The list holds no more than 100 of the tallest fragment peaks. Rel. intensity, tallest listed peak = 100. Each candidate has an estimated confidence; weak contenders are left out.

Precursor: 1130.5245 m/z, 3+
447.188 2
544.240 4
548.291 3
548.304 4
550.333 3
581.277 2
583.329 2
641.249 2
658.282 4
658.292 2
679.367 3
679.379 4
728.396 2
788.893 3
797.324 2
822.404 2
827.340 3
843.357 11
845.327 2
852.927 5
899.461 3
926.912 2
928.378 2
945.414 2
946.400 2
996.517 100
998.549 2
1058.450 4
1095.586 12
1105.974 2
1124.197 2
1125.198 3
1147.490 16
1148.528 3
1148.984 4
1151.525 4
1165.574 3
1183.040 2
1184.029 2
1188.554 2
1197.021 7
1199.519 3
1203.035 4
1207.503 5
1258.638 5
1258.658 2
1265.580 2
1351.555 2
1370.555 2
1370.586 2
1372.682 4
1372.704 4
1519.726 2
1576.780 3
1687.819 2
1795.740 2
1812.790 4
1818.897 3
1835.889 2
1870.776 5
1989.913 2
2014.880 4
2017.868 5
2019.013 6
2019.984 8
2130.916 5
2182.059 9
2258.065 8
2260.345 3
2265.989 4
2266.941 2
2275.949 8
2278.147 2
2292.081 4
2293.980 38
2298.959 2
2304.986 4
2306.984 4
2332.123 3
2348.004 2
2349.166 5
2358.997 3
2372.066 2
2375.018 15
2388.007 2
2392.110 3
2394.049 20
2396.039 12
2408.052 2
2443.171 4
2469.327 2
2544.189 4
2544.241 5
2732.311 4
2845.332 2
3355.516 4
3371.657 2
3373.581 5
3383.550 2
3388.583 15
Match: ETQNANWTN[Deamidated]FYSNIQGFNYVPGYEYVLR with an M+1 precursor
Confidence in the match: 0.85
Molecular formula: C156H214N38O48
Protein: DUF4377 domain-containing protein (D1632_09285, A0A3M7LDV6)
Protein positions: 64-91
Species: Chryseobacterium nematophagum
Order taken from the database: E1-A5, W7-T8, N9-F10, S12-I14, G16-F17, G22-Y23, Y25-R28
Assignments:
* 447.19 = int. PGYE
* 544.24 = b5
* 548.29 = y9++
* 550.33 = y4
* 641.25 = b6-NH3
* 658.28 = b6
* 679.38 = y5
* 788.89 = y13++
* 827.34 = b7-NH3
* 852.93 = y14++
* 899.46 = y7
* 928.38 = b8-NH3
* 945.41 = b8
* 996.52 = y8
* 1095.59 = y9
* 1124.20 = parent-H2O+++
* 1207.50 = b10
* 1258.64 = y10
* 1370.56 = b11
* 1372.68 = y11
* 1576.78 = y13
* 1687.82 = y14-NH3
* 1795.74 = b15-NH3
* 1812.79 = b15
* 2019.01 = y17
* 2130.92 = b18
* 2182.06 = y18
* 2265.99 = a19
* 2275.95 = b19-H2O
* 2293.98 = b19
* 2375.02 = b20-H2O
* 2845.33 = y23

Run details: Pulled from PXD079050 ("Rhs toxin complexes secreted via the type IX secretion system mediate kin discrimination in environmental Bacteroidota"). Derived from Chryseobacterium nematophagum. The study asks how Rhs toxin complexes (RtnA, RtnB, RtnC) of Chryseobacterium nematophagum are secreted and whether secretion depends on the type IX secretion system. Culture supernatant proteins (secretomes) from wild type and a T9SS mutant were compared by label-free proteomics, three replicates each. The sample: material: culture supernatant (secreted proteins); genotype: wild type; time: overnight culture; extract: TCA precipitation. Proteolysis was carried out with trypsin. MS instrument: timsTOF HT.